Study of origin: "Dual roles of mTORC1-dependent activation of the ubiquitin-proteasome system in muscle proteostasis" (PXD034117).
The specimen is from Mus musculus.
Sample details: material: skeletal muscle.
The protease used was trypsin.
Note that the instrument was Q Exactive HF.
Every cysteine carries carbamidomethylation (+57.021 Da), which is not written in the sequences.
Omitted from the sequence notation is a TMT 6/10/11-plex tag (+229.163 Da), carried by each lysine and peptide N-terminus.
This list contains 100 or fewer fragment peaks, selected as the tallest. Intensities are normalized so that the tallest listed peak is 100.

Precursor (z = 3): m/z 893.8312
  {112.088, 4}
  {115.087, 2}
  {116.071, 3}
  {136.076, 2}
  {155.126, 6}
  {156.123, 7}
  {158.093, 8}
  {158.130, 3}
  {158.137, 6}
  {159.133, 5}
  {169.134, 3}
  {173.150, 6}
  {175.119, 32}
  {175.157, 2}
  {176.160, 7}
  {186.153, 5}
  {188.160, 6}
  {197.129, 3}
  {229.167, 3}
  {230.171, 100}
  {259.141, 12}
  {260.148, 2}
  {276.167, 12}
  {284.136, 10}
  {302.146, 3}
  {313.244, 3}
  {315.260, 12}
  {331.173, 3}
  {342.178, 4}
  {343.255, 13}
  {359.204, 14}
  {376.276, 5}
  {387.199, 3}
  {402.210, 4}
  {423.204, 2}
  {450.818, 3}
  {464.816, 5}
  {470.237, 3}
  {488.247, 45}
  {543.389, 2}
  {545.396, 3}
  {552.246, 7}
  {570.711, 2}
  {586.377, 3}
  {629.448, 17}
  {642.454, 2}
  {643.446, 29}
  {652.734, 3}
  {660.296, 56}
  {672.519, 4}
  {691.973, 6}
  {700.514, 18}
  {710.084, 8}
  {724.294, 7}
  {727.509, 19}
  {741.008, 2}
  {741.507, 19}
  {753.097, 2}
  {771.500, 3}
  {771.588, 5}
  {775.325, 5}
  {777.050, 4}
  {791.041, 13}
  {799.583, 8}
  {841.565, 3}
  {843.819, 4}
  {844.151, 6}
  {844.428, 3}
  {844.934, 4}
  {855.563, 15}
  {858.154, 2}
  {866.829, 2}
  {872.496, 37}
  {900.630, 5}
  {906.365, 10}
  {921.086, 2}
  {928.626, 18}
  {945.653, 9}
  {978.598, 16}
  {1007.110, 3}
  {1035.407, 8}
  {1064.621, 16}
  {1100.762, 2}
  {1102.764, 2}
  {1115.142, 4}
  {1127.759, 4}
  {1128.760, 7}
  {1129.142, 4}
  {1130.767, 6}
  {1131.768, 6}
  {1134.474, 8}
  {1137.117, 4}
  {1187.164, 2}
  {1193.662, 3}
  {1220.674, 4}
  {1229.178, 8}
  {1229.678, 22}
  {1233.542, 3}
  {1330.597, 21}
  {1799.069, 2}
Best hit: IKVEKPVVEMDGDEM(ox)TR
Assignment confidence: high
Alternatives: -
PTMs: oxidation on M15; Calculated monoisotopic mass: 2678.4592 Da; Precursor mass error: +4.7 ppm; Matched intensity: 68%; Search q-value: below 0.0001; Source protein: Isocitrate dehydrogenase [NADP], mitochondrial (Idh2, P54071); Position in protein: 44-60; Neutral mass: 2678.472 Da; Order taken from the database: none
Interpreted peaks:
mz,ion
230.171,tag ion
660.296,y6-CH4SO
488.247,y4-CH4SO
872.496,prec-CH4SO+++
175.119,y1
643.446,b5++
1330.597,y12-CH4SO
741.507,b7++
928.626,b4
700.514,b2
978.598,b11++
1064.621,b13++
855.563,b9++
359.204,y3-CH4SO
343.255,b1
791.041,b8++
259.141,y2-NH3
315.260,a1
276.167,y2
906.365,y8-CH4SO
1134.474,y10-CH4SO
799.583,b3
158.093,y1-NH3
1035.407,y9-CH4SO
552.246,y4
724.294,y6
691.973,b6++
464.816,b4++
771.588,a3
900.630,a4
775.325,y7-CH4SO
112.088,imm(R-NH3)
672.519,a2
1129.142,b14++
1193.662,b15-H2O++
586.377,internal KVE
1233.542,y11-CH4SO
1007.110,b12++
423.204,y3
921.086,b10++